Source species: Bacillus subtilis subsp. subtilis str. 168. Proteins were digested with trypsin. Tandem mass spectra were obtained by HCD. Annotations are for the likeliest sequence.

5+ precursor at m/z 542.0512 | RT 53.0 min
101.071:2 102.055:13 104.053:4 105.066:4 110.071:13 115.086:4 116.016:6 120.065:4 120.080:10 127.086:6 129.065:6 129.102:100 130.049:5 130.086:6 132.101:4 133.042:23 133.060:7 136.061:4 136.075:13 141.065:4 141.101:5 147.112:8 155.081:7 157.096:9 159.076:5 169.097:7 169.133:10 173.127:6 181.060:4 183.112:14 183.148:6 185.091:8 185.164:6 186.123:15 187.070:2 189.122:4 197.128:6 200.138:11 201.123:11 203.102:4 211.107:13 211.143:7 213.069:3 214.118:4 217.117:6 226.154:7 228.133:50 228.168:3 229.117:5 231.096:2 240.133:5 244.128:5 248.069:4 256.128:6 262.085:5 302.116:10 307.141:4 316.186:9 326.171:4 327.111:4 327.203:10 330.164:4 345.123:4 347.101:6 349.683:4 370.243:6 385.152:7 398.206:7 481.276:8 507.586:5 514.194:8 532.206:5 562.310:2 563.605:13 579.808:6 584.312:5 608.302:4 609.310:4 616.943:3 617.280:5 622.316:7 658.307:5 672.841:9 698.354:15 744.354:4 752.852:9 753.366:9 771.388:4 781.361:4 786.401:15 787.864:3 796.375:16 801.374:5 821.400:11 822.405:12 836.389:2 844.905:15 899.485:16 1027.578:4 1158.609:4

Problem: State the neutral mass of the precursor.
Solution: That works out to 2705.220 Da: (m/z − 1.00728) × 5.

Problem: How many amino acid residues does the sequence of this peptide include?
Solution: 23 residues in total.

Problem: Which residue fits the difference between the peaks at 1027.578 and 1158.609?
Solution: It works out to 131.031, which fits methionine (M) (residue mass 131.040).

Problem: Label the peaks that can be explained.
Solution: [(147.11, "y1"), (307.14, "y2"), (562.31, "y4"), (786.40, "y6"), (899.49, "y7"), (1027.58, "y8"), (1158.61, "y9"), (579.81, "y9 2+"), (672.84, "y11 2+"), (752.85, "y12 2+"), (796.38, "y13 2+"), (844.91, "y14 2+"), (563.61, "y14 3+"), (616.94, "y15 3+"), (228.13, "b2"), (327.20, "b3"), (481.28, "b5"), (129.10, "y1-H2O"), (130.09, "y1-NH3"), (744.35, "y12-NH3 2+"), (787.86, "y13-NH3 2+"), (836.39, "y14-NH3 2+"), (211.11, "b2-NH3"), (200.14, "a2"), (302.12, "internal-PGM(ox)"), (327.11, "internal-C(cam)PS-H2O"), (345.12, "internal-C(cam)PS"), (347.10, "internal-C(cam)GE"), (532.21, "internal-PGM(ox)TE"), (102.06, "E immonium"), (104.05, "M immonium"), (110.07, "H immonium"), (133.04, "C(cam) immonium"), (617.28, "y15 3+ isotope")]

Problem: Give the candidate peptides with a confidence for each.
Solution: LNVPGM(ox)TEC(cam)PSC(cam)GEMKLSHRVC(cam)K
Certainty: 95%
Close rivals: n/a

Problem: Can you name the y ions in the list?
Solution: y1, y2, y4, y6, y7, y8, y9, y11, y12, y13, y14 and y15.

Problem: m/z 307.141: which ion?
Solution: That's y2 at m/z 307.141, in other words the last 2 residues (CK), charge 1+.

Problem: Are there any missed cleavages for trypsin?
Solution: The missed-cleavage count is 2, with no cut after K16 and R20.

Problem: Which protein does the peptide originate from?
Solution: Large ribosomal subunit protein bL32 (rpmF, O34687), residues 22 to 44.